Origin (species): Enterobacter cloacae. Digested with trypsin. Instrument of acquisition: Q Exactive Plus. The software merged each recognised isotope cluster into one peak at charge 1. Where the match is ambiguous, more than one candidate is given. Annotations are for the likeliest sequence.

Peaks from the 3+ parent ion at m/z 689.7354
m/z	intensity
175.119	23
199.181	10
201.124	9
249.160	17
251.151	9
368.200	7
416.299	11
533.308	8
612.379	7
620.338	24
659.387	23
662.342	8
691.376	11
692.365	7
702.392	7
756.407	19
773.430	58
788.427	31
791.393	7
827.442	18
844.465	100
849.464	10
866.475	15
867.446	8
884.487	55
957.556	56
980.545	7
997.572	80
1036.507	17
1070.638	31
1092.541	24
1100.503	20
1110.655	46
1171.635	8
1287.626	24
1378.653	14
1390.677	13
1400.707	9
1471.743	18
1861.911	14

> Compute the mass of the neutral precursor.
Subtract 1.00728 from the m/z and multiply the result by 3: 2066.184 Da.

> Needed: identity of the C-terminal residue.
R, that is, arginine.

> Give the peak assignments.
y1 +R 175.119; y3 +LK 416.299; y6 +GAD 659.387; y7 +N 773.430; y8 +A 844.465; y9 +I 957.556; y10 +L 1070.638; b5 612.379; b8 +NTG 884.487; b9 +I 997.572; b10 +L 1110.655; y7-NH3 756.407; y8-NH3 827.442; b8-H2O 866.475; b9-NH3 980.545

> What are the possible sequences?
1. KIQEINTGILIANGADLKR (secure)

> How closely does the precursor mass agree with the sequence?
Since the calculated m/z is 689.7355, the error works out to -0.2 ppm.